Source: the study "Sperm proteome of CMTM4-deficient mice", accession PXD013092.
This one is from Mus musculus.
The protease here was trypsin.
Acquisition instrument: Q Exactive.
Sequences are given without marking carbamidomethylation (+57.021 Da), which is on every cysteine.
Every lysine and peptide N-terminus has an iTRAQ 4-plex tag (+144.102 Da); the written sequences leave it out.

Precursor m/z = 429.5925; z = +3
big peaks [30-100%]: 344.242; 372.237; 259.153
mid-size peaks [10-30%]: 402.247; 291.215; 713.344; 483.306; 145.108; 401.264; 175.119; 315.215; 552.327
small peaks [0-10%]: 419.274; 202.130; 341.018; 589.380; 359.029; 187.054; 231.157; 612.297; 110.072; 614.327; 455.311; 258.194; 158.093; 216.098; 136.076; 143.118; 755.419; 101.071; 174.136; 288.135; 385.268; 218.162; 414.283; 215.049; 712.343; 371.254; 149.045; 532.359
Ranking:
1) IGPASQGLQK (0.99)
Chemical formula: C51[13C]6H99N15[15N]2O16 | Precursor mass error: -3.2 ppm | Bonds covered: 7 of 9 | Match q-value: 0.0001 | Precursor neutral mass: 1285.756 Da
Identified fragments:
mz,ion
101.071,imm. Q
145.108,cleaved tag
258.194,b1
291.215,y1
315.215,b2
401.264,y2-18
402.247,y2-17
419.274,y2
455.311,a4
483.306,b4
532.359,y3
552.327,b5-18
589.380,y4
755.419,b7